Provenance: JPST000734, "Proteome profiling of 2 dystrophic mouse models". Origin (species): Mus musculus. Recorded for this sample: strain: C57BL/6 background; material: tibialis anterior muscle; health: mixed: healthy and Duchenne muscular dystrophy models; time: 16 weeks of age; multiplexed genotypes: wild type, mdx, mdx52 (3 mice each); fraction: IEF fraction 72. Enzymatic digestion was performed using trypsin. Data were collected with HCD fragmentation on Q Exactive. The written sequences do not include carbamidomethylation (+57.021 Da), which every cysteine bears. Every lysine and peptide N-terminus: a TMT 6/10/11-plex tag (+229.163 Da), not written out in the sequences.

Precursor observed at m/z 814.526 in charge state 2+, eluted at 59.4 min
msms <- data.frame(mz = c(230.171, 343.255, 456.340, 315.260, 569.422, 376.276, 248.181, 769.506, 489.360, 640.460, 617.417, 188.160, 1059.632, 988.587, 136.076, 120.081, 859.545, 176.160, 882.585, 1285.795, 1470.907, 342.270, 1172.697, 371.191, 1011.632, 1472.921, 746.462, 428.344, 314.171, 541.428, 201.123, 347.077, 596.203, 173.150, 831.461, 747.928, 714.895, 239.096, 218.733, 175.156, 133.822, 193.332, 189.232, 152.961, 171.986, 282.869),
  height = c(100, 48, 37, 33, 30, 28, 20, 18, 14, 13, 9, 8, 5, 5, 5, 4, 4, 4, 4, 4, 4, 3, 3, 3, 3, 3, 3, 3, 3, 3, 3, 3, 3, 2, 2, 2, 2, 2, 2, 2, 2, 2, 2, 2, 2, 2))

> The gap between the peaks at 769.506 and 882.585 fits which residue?
Spacing 113.079 -> leucine or isoleucine (L/I), residue mass 113.084.

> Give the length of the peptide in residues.
Length: 10 residues.

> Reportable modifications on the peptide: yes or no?
No.

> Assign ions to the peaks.
tag ion (230.17); b1+ (343.26); b2+ (456.34); a1+ (315.26); b3+ (569.42); y1+ (376.28); b5+ (769.51); y2+ (489.36); b4+ (640.46); y3+ (617.42); y7+ (1059.63); y6+ (988.59); y5+ (859.55); b6+ (882.59); y9+ (1285.80); internal LEQ (371.19); b7+ (1011.63); y4+ (746.46); a2+ (428.34); internal LAE (314.17); a3+ (541.43)

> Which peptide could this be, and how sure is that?
ILLAELEQLK (confidence 0.99)

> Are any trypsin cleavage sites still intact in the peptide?
None were missed.